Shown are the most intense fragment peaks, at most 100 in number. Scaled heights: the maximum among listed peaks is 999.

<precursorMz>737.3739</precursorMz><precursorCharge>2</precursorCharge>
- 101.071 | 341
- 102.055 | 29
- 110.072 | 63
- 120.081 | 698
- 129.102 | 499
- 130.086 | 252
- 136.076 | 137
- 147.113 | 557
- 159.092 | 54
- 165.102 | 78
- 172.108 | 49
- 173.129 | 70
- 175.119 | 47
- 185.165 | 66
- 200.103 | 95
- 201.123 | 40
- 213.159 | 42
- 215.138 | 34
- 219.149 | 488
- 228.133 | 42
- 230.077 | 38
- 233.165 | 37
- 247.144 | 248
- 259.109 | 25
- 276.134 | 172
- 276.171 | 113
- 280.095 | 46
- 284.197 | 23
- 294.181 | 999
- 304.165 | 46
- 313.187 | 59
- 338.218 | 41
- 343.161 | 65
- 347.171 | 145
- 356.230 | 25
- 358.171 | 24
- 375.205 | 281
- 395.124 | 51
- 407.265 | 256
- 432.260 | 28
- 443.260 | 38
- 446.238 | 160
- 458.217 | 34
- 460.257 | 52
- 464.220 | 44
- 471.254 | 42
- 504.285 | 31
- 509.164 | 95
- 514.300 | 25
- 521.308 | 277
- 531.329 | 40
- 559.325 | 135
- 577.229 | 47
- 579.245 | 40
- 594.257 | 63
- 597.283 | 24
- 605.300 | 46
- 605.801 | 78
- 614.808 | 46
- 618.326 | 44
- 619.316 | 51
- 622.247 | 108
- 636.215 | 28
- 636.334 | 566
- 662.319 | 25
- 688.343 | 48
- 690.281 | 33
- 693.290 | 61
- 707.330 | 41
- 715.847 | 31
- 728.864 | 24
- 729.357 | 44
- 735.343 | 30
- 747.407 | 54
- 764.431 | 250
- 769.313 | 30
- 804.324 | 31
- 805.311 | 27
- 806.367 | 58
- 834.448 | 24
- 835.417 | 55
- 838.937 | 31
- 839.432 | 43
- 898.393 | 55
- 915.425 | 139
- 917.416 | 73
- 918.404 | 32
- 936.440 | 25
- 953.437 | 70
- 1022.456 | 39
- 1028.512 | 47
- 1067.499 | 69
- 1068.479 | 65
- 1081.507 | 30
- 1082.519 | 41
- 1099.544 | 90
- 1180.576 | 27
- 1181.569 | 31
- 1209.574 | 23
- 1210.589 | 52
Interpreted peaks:
147.113 y1 +K
294.181 y2 +F
407.265 y3 +I
521.308 y4 +N
636.334 y5 +D
764.431 y6 +K
915.425 y7 +C[Trioxidation]
458.217 y7++
1028.512 y8 +L
1099.544 y9 +A
247.144 b2 +VF
375.205 b3 +Q
446.238 b4 +A
559.325 b5 +L
953.437 b8 +C[Trioxidation]KD
1180.576 b10 +NI
129.102 y1-H2O
130.086 y1-NH3
276.171 y2-H2O
504.285 y4-NH3
618.326 y5-H2O
619.316 y5-NH3
747.407 y6-NH3
898.393 y7-NH3
1082.519 y9-NH3
1210.589 y10-NH3
605.300 y10-H2O++
358.171 b3-NH3
693.290 b6-NH3
219.149 a2
531.329 a5
728.864 precursor-NH3++
172.108 int QA-CO
200.103 int QA
228.133 int NI
230.077 int DN
276.134 int FQ
280.095 int C[Trioxidation]K
313.187 int QAL
343.161 int DNI
347.171 int FQA
395.124 int C[Trioxidation]KD
460.257 int FQAL
464.220 int ALC[Trioxidation]K
471.254 int KDNI
509.164 int C[Trioxidation]KDN
101.071 Q immonium
120.081 F immonium
Interpretation: VFQALC[Trioxidation]KDNIFK
Probability correct: 90%
Mods: trioxidation on C6 | Monoisotopic mass: 1472.7334 Da | Mass error: -0.1 ppm | Explained intensity: 78% | Protein match: Solute carrier family 12 member 1 (Slc12a1, P55014) | Measured neutral mass: 1472.733 Da | Order not shown by the fragments: V1-F2

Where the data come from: Organism(s): Mus musculus. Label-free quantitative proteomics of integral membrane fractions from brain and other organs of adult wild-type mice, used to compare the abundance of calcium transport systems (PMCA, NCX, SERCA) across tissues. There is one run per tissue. Sample conditions: genotype: wild type; material: kidney; extract: integral membrane fraction (carbonate-extracted); time: adult. The enzyme used for digestion was trypsin.